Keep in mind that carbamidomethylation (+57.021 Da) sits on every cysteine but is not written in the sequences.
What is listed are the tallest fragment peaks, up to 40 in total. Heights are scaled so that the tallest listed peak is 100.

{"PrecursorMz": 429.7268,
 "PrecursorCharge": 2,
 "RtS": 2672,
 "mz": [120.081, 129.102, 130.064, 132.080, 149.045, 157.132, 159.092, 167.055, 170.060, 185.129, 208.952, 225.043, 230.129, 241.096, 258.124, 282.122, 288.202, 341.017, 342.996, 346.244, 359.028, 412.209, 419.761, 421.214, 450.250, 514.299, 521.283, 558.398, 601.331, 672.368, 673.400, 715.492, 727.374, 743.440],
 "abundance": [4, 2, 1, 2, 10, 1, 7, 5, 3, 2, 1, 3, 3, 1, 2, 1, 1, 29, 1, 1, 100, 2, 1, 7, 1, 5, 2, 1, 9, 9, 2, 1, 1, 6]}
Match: WASPELR, probability 98%
Modified residues: none
Calculated mass: 857.4396 Da
Cleavages seen: 4 of 6
Organism: Schizosaccharomyces pombe
Stretches of unproven order: P4-E5, L6-R7
Peak assignments:
imm W	159.092
a2	230.129
b2	258.124
y2	288.202
parent-17^2	421.214
y4	514.299
y5	601.331
y6	672.368

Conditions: The biological source of the sample is Schizosaccharomyces pombe. Sample conditions: strain: h- cwf28-TAP::KanMX4; genotype: Cwf28 C-terminally TAP-tagged; material: tandem affinity purification eluate from cells; treatment: bait: Cwf28-TAP; medium: YE + 5S, 32 °C; extract: tandem affinity purification, tryptic digest. Peptides were produced with trypsin as the protease. Mass spectrometer LTQ Orbitrap Elite, fragmentation HCD.